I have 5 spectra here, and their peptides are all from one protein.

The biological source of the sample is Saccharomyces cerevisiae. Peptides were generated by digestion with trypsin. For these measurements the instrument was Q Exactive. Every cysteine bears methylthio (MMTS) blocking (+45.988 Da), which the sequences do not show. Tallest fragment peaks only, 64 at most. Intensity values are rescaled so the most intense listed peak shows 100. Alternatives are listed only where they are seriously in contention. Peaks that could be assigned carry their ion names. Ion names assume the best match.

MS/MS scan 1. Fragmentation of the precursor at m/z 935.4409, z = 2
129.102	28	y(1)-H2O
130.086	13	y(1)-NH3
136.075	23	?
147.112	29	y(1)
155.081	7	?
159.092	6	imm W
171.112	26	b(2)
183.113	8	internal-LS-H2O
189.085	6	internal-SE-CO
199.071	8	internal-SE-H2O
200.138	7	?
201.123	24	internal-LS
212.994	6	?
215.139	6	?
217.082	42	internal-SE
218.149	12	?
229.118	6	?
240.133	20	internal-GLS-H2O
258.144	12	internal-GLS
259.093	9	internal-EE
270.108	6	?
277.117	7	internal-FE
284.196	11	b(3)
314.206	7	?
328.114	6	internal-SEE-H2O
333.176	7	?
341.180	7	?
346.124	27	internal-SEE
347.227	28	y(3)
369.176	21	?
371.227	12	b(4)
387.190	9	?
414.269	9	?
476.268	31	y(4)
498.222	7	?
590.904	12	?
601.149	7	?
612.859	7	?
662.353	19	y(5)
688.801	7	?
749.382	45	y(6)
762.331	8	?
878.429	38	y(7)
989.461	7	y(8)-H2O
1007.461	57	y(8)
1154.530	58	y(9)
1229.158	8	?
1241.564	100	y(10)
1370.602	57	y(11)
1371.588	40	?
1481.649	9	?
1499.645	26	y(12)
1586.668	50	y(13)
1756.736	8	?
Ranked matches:
1. LGLSEESFEESWETVK (0.99)

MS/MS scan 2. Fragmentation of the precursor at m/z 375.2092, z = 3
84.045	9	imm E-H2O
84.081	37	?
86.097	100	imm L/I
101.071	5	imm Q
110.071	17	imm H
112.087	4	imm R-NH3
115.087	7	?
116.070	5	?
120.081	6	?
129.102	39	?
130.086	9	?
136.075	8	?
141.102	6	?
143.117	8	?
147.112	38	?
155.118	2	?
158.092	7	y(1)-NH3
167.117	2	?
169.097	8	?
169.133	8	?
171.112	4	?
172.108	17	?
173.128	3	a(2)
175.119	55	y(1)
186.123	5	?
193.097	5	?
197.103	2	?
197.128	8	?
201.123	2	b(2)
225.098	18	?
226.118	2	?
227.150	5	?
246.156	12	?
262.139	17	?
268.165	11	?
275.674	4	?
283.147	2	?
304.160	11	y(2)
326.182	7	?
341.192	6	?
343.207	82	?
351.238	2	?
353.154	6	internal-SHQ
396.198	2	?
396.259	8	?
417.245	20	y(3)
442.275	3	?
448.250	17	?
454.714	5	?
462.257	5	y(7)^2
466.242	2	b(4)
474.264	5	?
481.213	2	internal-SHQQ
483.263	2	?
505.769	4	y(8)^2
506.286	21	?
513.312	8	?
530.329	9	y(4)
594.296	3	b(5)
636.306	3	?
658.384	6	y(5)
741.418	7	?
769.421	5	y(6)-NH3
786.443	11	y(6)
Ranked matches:
1. LSHQQLLER (0.90)

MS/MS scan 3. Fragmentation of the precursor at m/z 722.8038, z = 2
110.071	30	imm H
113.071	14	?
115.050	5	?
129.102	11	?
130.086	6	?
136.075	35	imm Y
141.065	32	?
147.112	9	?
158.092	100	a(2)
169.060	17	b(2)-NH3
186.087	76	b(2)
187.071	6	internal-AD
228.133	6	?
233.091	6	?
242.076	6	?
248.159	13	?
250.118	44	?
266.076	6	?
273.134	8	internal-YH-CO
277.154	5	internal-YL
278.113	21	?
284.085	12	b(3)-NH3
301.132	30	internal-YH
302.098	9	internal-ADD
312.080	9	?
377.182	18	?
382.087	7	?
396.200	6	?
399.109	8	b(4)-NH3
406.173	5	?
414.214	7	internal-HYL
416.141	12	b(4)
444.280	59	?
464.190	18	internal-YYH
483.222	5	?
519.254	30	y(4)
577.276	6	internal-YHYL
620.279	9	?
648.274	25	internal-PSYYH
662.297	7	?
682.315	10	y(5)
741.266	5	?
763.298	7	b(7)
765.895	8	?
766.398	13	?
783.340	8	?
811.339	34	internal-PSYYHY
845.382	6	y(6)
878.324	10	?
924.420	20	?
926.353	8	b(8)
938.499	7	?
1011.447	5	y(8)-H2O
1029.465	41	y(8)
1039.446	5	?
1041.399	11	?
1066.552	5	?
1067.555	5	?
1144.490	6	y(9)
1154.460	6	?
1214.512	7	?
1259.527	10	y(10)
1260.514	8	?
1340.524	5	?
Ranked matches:
1. NADDPSYYHYLS (0.99)

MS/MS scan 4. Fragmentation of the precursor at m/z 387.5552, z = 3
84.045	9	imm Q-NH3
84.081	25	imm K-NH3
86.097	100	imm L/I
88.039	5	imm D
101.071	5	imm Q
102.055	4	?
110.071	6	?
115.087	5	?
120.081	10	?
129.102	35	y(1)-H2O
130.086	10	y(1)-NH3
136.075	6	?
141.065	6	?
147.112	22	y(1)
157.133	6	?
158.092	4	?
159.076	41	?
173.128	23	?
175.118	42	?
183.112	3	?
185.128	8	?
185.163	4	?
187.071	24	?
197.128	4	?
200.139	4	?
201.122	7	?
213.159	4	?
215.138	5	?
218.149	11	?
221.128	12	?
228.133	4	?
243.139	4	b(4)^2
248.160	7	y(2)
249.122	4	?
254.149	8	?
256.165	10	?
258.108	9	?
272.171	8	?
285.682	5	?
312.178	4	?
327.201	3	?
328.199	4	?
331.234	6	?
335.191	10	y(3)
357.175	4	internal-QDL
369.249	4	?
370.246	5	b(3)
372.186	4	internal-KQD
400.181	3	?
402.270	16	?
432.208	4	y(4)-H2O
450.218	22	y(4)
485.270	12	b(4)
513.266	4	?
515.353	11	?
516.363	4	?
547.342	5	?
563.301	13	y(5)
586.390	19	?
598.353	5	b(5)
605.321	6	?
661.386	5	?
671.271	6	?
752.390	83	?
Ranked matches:
1. IKQDLLDSTK (0.99)

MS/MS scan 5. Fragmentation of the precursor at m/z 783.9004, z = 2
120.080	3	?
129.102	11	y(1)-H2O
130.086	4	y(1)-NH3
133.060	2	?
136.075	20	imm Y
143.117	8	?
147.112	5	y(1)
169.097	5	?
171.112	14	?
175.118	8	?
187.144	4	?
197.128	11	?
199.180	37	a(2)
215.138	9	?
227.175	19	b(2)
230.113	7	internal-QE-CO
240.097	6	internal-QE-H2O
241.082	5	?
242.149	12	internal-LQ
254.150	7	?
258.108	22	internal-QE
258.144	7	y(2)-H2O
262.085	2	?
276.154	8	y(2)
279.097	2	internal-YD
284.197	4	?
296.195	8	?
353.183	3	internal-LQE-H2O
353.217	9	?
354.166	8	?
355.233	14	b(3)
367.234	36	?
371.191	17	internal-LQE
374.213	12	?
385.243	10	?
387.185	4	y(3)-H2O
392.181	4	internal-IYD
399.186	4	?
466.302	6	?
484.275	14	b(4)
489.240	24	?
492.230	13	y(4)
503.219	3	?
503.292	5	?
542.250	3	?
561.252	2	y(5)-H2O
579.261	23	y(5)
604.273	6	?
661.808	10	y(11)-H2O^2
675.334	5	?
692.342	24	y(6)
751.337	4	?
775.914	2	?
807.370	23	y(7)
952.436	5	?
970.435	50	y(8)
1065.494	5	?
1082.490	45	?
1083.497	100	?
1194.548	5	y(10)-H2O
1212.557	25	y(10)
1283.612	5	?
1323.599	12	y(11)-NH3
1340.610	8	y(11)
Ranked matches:
1. LLQEIYDLSSEEK (0.99)

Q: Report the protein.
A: Cullin-3 (CUL3, P53202).

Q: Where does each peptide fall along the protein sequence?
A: LGLSEESFEESWETVK (15-30), LLQEIYDLSSEEK (284-296), IKQDLLDSTK (409-418), LSHQQLLER (693-701), NADDPSYYHYLS (733-744).

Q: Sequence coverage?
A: Coverage by residue: 60 of 744 (8%).